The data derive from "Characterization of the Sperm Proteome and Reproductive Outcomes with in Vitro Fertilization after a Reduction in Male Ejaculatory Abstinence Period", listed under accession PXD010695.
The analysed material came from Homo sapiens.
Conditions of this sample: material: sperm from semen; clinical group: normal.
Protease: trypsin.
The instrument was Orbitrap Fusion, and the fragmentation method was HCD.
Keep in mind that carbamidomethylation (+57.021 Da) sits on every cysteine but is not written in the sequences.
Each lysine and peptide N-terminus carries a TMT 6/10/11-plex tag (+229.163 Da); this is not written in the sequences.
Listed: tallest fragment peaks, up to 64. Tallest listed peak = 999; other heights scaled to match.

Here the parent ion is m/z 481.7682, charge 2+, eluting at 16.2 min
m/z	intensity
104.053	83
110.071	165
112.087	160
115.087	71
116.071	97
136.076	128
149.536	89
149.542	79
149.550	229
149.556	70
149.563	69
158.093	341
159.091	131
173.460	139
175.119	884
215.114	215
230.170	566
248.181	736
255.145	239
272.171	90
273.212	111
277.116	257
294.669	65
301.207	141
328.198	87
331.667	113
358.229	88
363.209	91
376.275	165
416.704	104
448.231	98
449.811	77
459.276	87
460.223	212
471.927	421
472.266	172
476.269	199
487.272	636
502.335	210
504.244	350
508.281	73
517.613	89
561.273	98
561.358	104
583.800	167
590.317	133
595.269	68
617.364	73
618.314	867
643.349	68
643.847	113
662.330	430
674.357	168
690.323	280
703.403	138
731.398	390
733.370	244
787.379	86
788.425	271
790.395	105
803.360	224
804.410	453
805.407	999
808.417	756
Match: AGEMLGR (confidence 98%)
PTMs: only the fixed ones | Molecular formula: C37[13C]4H72N11[15N]O12S | Share of listed intensity explained: 41% | Backbone bonds with an ion: 6 of 6 | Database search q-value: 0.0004 | Protein match: N-acetyl-D-glucosamine kinase (NAGK, Q9UJ70) | Location: 238-244 | Neutral mass: 961.522 Da | Stretches of unproven order: none
Peak identities:
104.053	83	Imm-M
110.071	165	?
112.087	160	Imm-R-NH3
115.087	71	?
116.071	97	?
136.076	128	?
149.536	89	?
149.542	79	?
149.550	229	?
149.556	70	?
149.563	69	?
158.093	341	y1-NH3
159.091	131	?
173.460	139	?
175.119	884	y1
215.114	215	y2-NH3
230.170	566	cleaved tag
248.181	736	?
255.145	239	?
272.171	90	?
273.212	111	a1
277.116	257	?
294.669	65	?
301.207	141	b1
328.198	87	y3-NH3
331.667	113	y6^2
358.229	88	b2
363.209	91	?
376.275	165	?
416.704	104	?
448.231	98	?
449.811	77	?
459.276	87	a3
460.223	212	?
471.927	421	?
472.266	172	?
476.269	199	y4
487.272	636	b3
502.335	210	?
504.244	350	?
508.281	73	?
517.613	89	?
561.273	98	?
561.358	104	?
583.800	167	?
590.317	133	a4
595.269	68	?
617.364	73	?
618.314	867	b4
643.349	68	?
643.847	113	?
662.330	430	y6
674.357	168	?
690.323	280	?
703.403	138	a5
731.398	390	b5
733.370	244	?
787.379	86	?
788.425	271	b6
790.395	105	?
803.360	224	?
804.410	453	?
805.407	999	?
808.417	756	?